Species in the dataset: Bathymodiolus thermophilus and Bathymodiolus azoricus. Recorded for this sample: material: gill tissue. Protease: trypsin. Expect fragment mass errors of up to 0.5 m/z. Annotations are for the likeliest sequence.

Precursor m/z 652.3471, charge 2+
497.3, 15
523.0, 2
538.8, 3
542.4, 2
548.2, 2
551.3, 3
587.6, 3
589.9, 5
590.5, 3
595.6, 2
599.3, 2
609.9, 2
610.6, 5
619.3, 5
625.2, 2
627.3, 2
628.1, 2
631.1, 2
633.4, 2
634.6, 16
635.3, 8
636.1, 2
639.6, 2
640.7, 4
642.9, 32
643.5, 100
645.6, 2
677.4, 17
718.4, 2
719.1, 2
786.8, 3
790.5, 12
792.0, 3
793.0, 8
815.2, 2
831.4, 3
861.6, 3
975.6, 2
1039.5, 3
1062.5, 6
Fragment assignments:
- y5, 590.5
- y6 +S, 677.4
- y7 +L, 790.5
- y8 +A, 861.6
- y9 +N, 975.6
- y10 +S, 1062.5
- b6, 627.3
- b5-NH3, 497.3
- b10-NH3, 1039.5
- p-H2O++, 643.5
Possible sequences:
1. QLSNALSDNLTK (almost certain)
Modifications: none
Matched intensity: 55%
Measured neutral mass: 1302.680 Da